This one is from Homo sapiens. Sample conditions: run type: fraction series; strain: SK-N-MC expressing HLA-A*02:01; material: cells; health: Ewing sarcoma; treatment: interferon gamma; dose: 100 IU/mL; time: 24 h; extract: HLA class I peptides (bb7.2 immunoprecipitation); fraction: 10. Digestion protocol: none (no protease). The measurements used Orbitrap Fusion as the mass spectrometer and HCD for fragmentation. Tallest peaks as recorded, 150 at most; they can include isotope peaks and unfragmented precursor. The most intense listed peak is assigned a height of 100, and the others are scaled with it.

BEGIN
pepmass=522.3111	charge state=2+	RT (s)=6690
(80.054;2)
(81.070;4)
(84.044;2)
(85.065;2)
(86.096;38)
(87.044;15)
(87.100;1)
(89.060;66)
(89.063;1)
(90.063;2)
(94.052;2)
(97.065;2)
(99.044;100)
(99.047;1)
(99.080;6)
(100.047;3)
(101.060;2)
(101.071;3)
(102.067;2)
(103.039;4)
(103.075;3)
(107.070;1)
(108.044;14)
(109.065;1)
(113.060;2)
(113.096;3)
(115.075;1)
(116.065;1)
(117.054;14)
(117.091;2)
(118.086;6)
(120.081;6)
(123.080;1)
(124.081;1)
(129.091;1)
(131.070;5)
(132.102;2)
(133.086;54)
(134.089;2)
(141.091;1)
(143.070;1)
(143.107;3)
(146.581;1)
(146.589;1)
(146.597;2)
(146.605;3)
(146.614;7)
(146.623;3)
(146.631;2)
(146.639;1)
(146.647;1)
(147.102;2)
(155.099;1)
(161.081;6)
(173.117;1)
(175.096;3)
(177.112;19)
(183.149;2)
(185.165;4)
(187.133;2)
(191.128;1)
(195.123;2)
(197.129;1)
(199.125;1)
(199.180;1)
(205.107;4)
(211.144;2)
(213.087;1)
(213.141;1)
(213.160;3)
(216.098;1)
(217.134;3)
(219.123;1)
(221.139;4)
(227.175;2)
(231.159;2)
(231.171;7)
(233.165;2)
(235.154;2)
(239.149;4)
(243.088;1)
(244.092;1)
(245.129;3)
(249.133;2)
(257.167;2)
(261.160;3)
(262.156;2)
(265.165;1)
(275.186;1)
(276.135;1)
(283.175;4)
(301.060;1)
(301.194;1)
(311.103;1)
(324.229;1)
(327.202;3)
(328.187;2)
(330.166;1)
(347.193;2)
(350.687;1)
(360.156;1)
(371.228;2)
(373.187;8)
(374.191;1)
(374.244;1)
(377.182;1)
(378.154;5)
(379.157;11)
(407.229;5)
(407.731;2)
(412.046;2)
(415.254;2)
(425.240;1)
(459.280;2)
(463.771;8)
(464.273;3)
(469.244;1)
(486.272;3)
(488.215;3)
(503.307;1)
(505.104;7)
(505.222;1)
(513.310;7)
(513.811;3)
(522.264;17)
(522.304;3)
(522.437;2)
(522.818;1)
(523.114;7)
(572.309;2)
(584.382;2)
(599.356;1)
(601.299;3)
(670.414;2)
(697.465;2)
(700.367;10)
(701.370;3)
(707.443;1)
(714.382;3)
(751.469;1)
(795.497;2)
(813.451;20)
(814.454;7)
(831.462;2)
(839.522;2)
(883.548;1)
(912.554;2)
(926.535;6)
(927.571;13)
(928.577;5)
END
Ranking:
1. IVDPFQILV, probability 99%
Modifications: none
Theoretical neutral mass: 1042.6063 Da
Precursor error: +1.3 ppm
Matched intensity: 19%
Protein's organism: Homo sapiens
Precursor neutral mass: 1042.608 Da
Labelled peaks: 84.04 Q-NH3 immonium, 86.10 L/I immonium, 87.10 L/I immonium M+1, 101.07 Q immonium, 118.09 y1, 120.08 F immonium, 185.17 a2, 213.16 b2, 231.17 y2, 328.19 b3, 407.23 b4-H2O, 425.24 b4, 513.31 prec-H2O²⁺, 513.81 prec-H2O²⁺ M+1, 572.31 b5, 700.37 b6, 701.37 b6 M+1, 813.45 b7, 814.45 b7 M+1, 831.46 y7, 926.54 b8
Probably co-isolated: FLLPILSQI (2+), giving 132.10 y1, 261.16 b2, 347.19 y3, 374.24 b3, 584.38 b5, 670.41 y6, 697.47 b6, 912.55 b8